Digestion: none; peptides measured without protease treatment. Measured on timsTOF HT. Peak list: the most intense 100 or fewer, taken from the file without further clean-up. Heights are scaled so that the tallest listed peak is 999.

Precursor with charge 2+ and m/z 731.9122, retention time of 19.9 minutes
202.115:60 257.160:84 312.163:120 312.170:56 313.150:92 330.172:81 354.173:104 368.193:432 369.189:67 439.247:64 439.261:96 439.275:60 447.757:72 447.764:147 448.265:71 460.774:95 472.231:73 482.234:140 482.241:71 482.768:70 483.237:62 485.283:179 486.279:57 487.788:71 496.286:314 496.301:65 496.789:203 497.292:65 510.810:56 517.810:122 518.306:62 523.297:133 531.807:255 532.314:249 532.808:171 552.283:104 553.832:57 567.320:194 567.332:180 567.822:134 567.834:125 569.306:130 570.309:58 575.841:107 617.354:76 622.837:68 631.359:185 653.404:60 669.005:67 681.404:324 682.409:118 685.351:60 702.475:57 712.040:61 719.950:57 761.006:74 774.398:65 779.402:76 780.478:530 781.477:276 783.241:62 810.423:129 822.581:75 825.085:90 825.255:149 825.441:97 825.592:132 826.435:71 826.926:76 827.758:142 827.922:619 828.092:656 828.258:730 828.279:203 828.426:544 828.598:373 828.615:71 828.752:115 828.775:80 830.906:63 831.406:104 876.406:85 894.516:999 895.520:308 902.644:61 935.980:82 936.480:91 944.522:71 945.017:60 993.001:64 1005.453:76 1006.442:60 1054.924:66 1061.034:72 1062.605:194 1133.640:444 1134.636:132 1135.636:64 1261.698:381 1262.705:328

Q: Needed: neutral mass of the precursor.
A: 1461.810 Da, which is the difference m/z − 1.00728 multiplied by 2.

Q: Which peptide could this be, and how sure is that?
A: SQRLPVVNPAAQPS-(amid)
Reliability: 99%

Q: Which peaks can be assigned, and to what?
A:
202.115: y2
330.172: y3
569.306: y6
485.283: b4
681.404: b6
780.478: b7
894.516: b8
447.764: b8(2+)
496.286: b9(2+)
1062.605: b10
531.807: b10(2+)
1133.640: b11
567.320: b11(2+)
1261.698: b12
631.359: b12(2+)
312.170: y3-H2O
313.150: y3-NH3
552.283: y6-NH3
439.247: b8-NH3(2+)
523.297: b10-NH3(2+)
622.837: b12-NH3(2+)
368.193: int. PAAQ
448.265: b8(2+) iso1
496.789: b9(2+) iso1
497.292: b9(2+) iso2
567.822: b11(2+) iso1
570.309: y6 iso1
682.409: b6 iso1
781.477: b7 iso1
895.520: b8 iso1
1134.636: b11 iso1
1135.636: b11 iso2
1262.705: b12 iso1